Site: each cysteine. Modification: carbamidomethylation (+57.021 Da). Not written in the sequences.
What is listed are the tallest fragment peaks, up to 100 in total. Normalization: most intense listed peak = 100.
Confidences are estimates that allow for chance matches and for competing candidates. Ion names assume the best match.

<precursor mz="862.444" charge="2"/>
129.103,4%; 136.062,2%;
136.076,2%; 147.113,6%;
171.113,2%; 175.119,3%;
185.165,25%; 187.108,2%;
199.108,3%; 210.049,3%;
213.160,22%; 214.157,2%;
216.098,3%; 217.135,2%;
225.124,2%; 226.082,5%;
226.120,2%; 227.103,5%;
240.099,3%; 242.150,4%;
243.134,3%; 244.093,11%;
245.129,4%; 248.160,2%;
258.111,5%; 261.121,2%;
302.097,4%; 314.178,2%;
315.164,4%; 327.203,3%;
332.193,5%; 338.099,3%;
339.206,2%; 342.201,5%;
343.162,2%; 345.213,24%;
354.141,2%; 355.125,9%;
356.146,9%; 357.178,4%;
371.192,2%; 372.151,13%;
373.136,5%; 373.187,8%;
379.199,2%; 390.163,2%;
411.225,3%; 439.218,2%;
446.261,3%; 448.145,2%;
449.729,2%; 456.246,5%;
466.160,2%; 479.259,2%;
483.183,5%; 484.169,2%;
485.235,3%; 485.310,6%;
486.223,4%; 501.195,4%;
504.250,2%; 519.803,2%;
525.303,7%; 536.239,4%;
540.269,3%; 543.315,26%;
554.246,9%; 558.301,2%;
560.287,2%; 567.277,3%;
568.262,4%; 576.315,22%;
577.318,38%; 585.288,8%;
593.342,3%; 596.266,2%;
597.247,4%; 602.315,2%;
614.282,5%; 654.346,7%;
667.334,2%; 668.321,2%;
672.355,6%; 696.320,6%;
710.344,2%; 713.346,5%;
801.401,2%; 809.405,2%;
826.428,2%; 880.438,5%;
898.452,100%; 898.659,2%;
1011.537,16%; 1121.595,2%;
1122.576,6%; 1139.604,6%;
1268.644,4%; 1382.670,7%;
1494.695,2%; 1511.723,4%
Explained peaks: y1-H2O at 129.10, y1 at 147.11, internal PT-CO at 171.11, a2 at 185.17, internal PT at 199.11, b2 at 213.16, internal QI-CO at 214.16, internal EN-CO at 216.10, internal LE-H2O at 225.12, internal EN-H2O at 226.08, internal PE at 227.10, internal EQ-H2O at 240.10, internal QI at 242.15, internal LE at 243.13, internal EN at 244.09, y2 at 248.16, internal EQ at 258.11, y3-H2O at 327.20, internal QIP at 339.21, b3 at 342.20, y3 at 345.21, internal NEQ-H2O at 354.14, internal ENE-H2O at 355.13, internal PEE at 356.15, internal LEN at 357.18, internal EQI at 371.19, internal NEQ at 372.15, internal ENE at 373.14, b4-NH3 at 439.22, y4 at 446.26, y8^2 at 449.73, b4 at 456.25, internal NEQI at 485.24, internal LENE at 486.22, internal ENEQ at 501.20, y5-H2O at 525.30, y5 at 543.32, internal PEEPT at 554.25, b5-H2O at 567.28, b5-NH3 at 568.26, b5 at 585.29, y6-H2O at 654.35, y6 at 672.36, b6-NH3 at 696.32, b6 at 713.35, y7 at 801.40, b7-NH3 at 809.41, b7 at 826.43, y8-H2O at 880.44, y8 at 898.45, y9 at 1011.54, y10-H2O at 1121.60, y10-NH3 at 1122.58, y10 at 1139.60, y11 at 1268.64, y12 at 1382.67, y13-NH3 at 1494.70, y13 at 1511.72
Peptide: VLENEQIPEEPTPTK (prob. 99%)
Modified residues: none
Chemical formula: C75H122N18O28
Theoretical neutral mass: 1722.8676 Da
Cleavages seen: 13 of 14
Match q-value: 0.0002
From protein: KH domain-containing protein akap-1 (akap-1, Q09285)
Protein's organism: Caenorhabditis elegans
Precursor neutral mass: 1722.873 Da

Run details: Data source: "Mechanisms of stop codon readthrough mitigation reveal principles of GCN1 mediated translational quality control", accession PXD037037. The study's record names Caenorhabditis elegans and Homo sapiens. Enzymatic digestion was performed using trypsin. Run on Q Exactive HF, fragmented with HCD.